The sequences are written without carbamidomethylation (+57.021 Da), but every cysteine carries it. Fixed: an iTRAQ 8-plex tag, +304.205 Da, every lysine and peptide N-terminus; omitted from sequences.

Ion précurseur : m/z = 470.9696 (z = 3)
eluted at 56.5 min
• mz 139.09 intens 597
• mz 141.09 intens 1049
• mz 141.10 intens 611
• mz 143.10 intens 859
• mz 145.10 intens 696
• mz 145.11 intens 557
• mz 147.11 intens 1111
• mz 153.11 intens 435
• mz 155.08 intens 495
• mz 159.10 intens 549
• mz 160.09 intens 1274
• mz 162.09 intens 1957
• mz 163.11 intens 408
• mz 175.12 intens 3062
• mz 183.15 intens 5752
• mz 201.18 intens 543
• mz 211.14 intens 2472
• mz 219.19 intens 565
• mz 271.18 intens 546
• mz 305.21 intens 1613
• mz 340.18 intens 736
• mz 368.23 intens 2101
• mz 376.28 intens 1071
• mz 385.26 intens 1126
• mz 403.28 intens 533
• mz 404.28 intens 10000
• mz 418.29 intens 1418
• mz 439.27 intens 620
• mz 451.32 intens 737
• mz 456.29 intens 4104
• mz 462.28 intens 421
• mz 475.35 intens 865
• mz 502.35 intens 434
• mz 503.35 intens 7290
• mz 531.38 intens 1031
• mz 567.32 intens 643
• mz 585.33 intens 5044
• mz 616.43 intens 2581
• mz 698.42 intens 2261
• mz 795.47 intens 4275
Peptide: VVLPIEAPIR
Match confidence: 99%
Not ruled out: none found
Molecular formula: C59[13C]7H115N16[15N]O16 | Bond coverage: 8 of 9 | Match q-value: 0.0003 | Source protein: Cytochrome c oxidase subunit 2 (MT-CO2, P00403) | Precursor neutral mass: 1409.887 Da | Residues whose order the peaks leave open: P8-I9
Fragment assignments:
• mz 139.09 intens 597 "?"
• mz 141.09 intens 1049 "?"
• mz 141.10 intens 611 "?"
• mz 143.10 intens 859 "?"
• mz 145.10 intens 696 "?"
• mz 145.11 intens 557 "?"
• mz 147.11 intens 1111 "?"
• mz 153.11 intens 435 "?"
• mz 155.08 intens 495 "?"
• mz 159.10 intens 549 "?"
• mz 160.09 intens 1274 "?"
• mz 162.09 intens 1957 "?"
• mz 163.11 intens 408 "?"
• mz 175.12 intens 3062 "y1"
• mz 183.15 intens 5752 "int LP-CO"
• mz 201.18 intens 543 "?"
• mz 211.14 intens 2472 "int LP"
• mz 219.19 intens 565 "?"
• mz 271.18 intens 546 "y2-NH3"
• mz 305.21 intens 1613 "?"
• mz 340.18 intens 736 "int PIE"
• mz 368.23 intens 2101 "y3-NH3"
• mz 376.28 intens 1071 "a1"
• mz 385.26 intens 1126 "y3"
• mz 403.28 intens 533 "?"
• mz 404.28 intens 10000 "b1"
• mz 418.29 intens 1418 "?"
• mz 439.27 intens 620 "y4-NH3"
• mz 451.32 intens 737 "?"
• mz 456.29 intens 4104 "y4"
• mz 462.28 intens 421 "?"
• mz 475.35 intens 865 "a2"
• mz 502.35 intens 434 "?"
• mz 503.35 intens 7290 "b2"
• mz 531.38 intens 1031 "?"
• mz 567.32 intens 643 "y5-H2O"
• mz 585.33 intens 5044 "y5"
• mz 616.43 intens 2581 "b3"
• mz 698.42 intens 2261 "y6"
• mz 795.47 intens 4275 "y7"

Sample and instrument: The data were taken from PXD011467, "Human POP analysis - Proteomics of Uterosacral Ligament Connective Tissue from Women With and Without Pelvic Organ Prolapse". The sample comes from Homo sapiens. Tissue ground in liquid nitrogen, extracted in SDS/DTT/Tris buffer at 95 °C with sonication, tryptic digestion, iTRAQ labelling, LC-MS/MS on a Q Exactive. The protease used was trypsin. The spectra were recorded on Q Exactive.